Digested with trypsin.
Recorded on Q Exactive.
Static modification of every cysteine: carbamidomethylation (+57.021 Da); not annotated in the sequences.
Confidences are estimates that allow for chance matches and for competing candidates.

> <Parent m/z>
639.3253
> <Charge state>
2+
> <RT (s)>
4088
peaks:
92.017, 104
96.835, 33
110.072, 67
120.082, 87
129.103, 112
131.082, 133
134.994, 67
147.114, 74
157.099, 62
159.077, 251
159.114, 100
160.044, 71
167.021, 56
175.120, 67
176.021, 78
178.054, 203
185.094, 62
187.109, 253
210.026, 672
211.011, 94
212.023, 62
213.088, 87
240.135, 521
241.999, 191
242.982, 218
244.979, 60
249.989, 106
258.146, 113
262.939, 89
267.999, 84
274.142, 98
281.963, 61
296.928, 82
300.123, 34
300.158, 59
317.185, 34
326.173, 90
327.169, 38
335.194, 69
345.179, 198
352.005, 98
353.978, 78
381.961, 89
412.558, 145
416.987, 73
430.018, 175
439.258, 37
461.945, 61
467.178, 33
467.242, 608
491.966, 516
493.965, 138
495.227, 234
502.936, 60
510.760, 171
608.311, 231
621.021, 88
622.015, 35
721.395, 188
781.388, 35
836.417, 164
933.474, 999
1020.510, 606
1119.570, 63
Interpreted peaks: y8 933.474, y8²⁺ 467.242, y9 1020.510, b3-H2O 240.135, int. SV 187.109, b2 159.077, y4 495.227, y5 608.311, b4 345.179, y6 721.395, y9²⁺ 510.760, y7 836.417, a2 131.082, b3 258.146, y1-H2O 129.103, int. SV-CO 159.114, int. SVS 274.142, int. PDI 326.173, int. PD 213.088, y1 147.114, y3 335.194, y10 1119.570, int. SP 185.094, int. SP-CO 157.099, b4-H2O 327.169, int. PDIL 439.258, int. SPD 300.123, y3-H2O 317.185
Candidate sequences: {"ASVSPDILCTSK": "almost certain"}
Modifications: only the fixed ones; Chemical formula: C53H92N14O20S; Calculated monoisotopic mass: 1276.6333 Da; Mass error: +2.1 ppm; Explained intensity: 57%; Bonds covered: 9 of 11; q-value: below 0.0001; Observed mass: 1276.636 Da